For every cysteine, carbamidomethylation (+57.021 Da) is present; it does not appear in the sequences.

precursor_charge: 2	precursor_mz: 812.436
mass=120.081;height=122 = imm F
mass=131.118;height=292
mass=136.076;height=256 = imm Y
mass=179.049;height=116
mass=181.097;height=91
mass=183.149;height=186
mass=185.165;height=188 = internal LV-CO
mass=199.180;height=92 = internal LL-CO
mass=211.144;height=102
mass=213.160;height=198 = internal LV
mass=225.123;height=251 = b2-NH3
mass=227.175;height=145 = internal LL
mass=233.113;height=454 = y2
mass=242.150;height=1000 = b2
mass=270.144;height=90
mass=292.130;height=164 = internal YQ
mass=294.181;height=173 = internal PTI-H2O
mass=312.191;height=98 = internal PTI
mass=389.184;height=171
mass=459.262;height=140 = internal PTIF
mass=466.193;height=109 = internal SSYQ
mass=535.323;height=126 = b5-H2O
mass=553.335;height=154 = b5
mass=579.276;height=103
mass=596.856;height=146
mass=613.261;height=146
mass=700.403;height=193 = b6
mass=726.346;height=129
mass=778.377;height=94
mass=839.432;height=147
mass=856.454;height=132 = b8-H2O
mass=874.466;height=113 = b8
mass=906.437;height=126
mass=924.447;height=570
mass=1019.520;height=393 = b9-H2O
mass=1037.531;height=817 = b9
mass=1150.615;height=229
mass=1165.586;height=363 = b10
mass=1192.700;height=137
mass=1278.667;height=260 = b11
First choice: LQPTIFSSYQLLVD, near certain, 99%
Mods: none; Bond coverage: 8 of 13; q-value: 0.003; Precursor neutral mass: 1622.857 Da; Order taken from the database: L1-Q2, P3-I5, V13-D14

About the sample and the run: The sample analysed here came from Arabidopsis thaliana. Recorded for this sample: strain: Col-0; material: root; treatment: biotin 150 µM, 1 h; extract: streptavidin pull-down of biotinylated proteins. The proteins were cleaved with trypsin. The instrument in this experiment was Q Exactive HF. The peak lists were processed by MaxQuant, which moves fragments of known charge to their 1+ m/z.